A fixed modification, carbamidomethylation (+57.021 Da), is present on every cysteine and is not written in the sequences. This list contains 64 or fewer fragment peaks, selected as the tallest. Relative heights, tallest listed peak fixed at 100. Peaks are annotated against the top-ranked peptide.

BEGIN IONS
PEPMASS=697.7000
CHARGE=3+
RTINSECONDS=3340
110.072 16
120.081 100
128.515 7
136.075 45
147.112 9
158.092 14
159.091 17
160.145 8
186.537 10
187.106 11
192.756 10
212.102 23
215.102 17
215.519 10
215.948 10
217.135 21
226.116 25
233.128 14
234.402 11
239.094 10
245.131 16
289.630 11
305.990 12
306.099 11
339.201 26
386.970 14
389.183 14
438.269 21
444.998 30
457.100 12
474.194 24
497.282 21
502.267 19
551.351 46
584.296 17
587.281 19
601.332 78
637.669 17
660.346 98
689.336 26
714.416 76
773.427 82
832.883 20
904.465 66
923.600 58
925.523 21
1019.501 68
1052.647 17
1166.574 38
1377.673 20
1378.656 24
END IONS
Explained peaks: 147.11 is y1; 497.28 is y4; 660.35 is y5; 773.43 is y6; 904.47 is y7; 1019.50 is y8; 1166.57 is y9; 1377.67 is y11; 689.34 is y11(2+); 389.18 is b3; 502.27 is b4; 601.33 is b5; 714.42 is b6; 925.52 is b8; 233.13 is a2; 212.10 is internal PN; 217.14 is internal ML-28; 245.13 is internal ML; 339.20 is internal PQL; 438.27 is internal PQLV; 551.35 is internal PQLVL; 110.07 is immonium H; 120.08 is immonium F; 136.08 is immonium Y
Top hit: YPQLVLPNFDMLYNHVK, probability 90%
Modifications: none
Calculated mass: 2090.0659 Da
Share of listed intensity explained: 68%
Bond coverage: 11 of 16
Source protein: Exportin-5 (XPO5, Q9HAV4)
Location: 615-631
Protein's organism: Homo sapiens
Order not fixed by the main ion series: Y1-Q3, P7-N8, N14-V16

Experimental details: Derived from Homo sapiens. Fragmentation = HCD.